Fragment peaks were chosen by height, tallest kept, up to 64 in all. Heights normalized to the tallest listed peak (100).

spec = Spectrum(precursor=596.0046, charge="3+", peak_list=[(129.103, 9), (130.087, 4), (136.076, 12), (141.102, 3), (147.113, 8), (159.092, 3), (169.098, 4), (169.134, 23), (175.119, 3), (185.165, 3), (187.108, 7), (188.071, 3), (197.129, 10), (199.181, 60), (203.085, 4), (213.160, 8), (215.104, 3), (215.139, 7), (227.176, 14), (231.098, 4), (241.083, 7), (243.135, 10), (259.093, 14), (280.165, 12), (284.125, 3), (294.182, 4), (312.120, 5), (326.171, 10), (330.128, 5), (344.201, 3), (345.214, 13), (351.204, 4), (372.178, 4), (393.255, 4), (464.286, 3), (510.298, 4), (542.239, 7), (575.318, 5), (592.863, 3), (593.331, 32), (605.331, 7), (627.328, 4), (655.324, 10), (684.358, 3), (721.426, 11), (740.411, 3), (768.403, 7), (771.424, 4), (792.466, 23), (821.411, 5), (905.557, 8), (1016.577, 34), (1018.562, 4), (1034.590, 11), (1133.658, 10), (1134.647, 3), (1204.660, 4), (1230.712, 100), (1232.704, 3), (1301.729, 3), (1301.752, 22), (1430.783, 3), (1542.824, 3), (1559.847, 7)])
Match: IIEEAPVT(fo)IAKPTTFK (confidence 90%)
Molecular formula: C83H136N18O25; Error: -0.2 ppm; Intensity explained: 73%; Cleavages seen: 11 of 15; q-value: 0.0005; Organism: Sordaria macrospora; Measured neutral mass: 1784.992 Da; Order not fixed by the main ion series: T8-I9, P12-T14
Ions assigned:
129.103 y1-18
130.087 y1-17
141.102 internal-AP-28
147.113 y1
169.098 internal-AP
169.134 internal-PV-28
197.129 internal-PV
199.181 a2
215.139 internal-IE-28
227.176 b2
231.098 internal-EE-28
241.083 internal-EE-18
243.135 internal-IE
259.093 internal-EE
294.182 y2
312.120 internal-EEA-18
326.171 internal-PVT(fo)
330.128 internal-EEA
372.178 internal-IEE
575.318 y5-18
593.331 y5
721.426 y6
792.466 y7
1016.577 y9-18
1034.590 y9
1133.658 y10
1230.712 y11
1301.752 y12
1430.783 y13
1559.847 y14

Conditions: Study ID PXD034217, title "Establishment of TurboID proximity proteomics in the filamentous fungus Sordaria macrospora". Derived from Sordaria macrospora. Peptides were generated by digestion with trypsin. The mass spectrometer was Q Exactive HF. Processing: isotope clusters collapsed and converted to charge 1; other peaks left as measured.